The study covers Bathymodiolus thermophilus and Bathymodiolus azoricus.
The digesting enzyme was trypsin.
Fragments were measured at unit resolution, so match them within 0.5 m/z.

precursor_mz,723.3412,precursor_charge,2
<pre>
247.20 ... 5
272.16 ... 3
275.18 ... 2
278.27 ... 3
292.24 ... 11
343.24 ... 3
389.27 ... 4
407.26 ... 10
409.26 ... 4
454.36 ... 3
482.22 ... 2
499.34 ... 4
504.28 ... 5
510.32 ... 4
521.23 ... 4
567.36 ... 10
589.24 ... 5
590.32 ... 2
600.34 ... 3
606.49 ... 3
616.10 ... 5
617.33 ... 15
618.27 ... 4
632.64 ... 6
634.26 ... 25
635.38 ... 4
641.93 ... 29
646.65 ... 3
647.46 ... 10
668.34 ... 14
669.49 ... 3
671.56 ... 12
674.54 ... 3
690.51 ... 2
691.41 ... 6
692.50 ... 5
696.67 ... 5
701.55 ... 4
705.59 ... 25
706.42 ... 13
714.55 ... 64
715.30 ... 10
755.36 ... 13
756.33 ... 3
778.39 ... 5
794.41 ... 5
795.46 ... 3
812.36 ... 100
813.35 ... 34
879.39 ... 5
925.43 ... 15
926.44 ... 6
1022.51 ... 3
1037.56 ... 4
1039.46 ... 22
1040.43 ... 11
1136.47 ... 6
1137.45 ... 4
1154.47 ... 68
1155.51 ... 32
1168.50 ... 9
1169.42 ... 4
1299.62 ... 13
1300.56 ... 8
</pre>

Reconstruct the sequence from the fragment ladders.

Precursor at m/z 723.3412 and 2+, hence neutral mass 1444.668 Da.

y ions, from the C-terminus, starting at water plus a proton (19.018):
y2 278.27: +259.25 = tentatively C + R, or K/Q + M, order unknown
y3 409.26: +130.99 = M
y4 510.32: +101.06 = T
y5 567.36: +57.04 = G
y6 668.34: +100.98 = T
y7 755.36: +87.02 = S
y8 812.36: +57.00 = G
y9 925.43: +113.07 = L/I
y10 1039.46: +114.03 = N
y11 1154.47: +115.01 = D
Beyond the last y ion, up to the whole peptide (MH+): 291.21 = tentatively K/Q + Y, order unknown

The b-ion series, read from the N-terminus, with a start of 1.007 (one proton):
b2 292.24: +291.23 = tentatively K/Q + Y, order unknown
b3 407.26: +115.02 = D
b4 521.23: +113.97 = N
b5 634.26: +113.03 = L/I
b6 691.41: +57.15 = G
b7 778.39: +86.98 = S
b8 879.39: +101.00 = T
b10 1037.56: +158.17 = tentatively A + S, or G + T, order unknown
b11 1168.50: +130.94 = M
b12 1299.62: +131.12 = M
From the final b ion to the whole peptide (MH+ minus water): 128.04 = K/Q

Reading, N- to C-terminus: [291.23]DNLGSTGTMM(K/Q) (unresolved stretches are given as masses). Read L as L or I.

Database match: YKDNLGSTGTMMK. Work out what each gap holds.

291.23: YK, 291.158 by calculation
Whole peptide: calculated 1444.669 Da, measured 1444.668.

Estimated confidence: very high
Fragment ions:
275.18: b2-NH3
278.27: y2
292.24: b2
389.27: b3-H2O
407.26: b3
409.26: y3
504.28: b4-NH3
510.32: y4
521.23: b4
567.36: y5
617.33: b5-NH3
618.27: b5-NH3 isotope
634.26: b5
635.38: b5 isotope
641.93: y12^2
668.34: y6
669.49: y6 isotope
691.41: b6
714.55: p-H2O^2
715.30: p-NH3^2
755.36: y7
756.33: y7 isotope
778.39: b7
794.41: y8-H2O
795.46: y8-H2O isotope
812.36: y8
813.35: y8 isotope
879.39: b8
925.43: y9
926.44: y9 isotope
1022.51: y10-NH3
1037.56: b10
1039.46: y10
1040.43: y10 isotope
1136.47: y11-H2O
1154.47: y11
1155.51: y11 isotope
1168.50: b11
1169.42: b11 isotope
1299.62: b12
1300.56: b12 isotope